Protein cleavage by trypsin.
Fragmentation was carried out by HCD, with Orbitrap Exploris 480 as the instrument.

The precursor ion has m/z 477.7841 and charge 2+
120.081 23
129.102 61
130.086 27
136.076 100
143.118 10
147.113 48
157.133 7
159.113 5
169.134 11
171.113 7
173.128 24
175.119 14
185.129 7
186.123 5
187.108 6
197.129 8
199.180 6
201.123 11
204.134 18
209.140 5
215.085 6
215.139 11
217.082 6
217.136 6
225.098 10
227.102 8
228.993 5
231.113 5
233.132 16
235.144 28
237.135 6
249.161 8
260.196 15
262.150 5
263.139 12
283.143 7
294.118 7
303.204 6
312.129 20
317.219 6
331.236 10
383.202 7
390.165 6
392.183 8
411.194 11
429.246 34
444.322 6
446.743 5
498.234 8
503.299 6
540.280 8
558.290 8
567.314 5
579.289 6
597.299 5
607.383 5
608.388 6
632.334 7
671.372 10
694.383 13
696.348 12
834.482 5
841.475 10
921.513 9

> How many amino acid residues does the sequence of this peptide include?
Number of residues: 9.

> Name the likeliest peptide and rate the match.
LGIIEPGQK, 98%

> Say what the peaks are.
- y1 +K, 147.113
- y4 +PGQ, 429.246
- y5 +E, 558.290
- y6 +I, 671.372
- y8 +GI, 841.475
- b2 +LG, 171.113
- y1-H2O, 129.102
- y1-NH3, 130.086
- y5-H2O, 540.280
- a2, 143.118
- internal PGQ, 283.143

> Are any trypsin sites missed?
Zero.

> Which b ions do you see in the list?
b2.

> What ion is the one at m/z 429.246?
The peak at m/z 429.246 belongs to y4, i.e. the last 4 residues (PGQK), charge 1+.

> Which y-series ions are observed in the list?
y1, y4, y5, y6 and y8.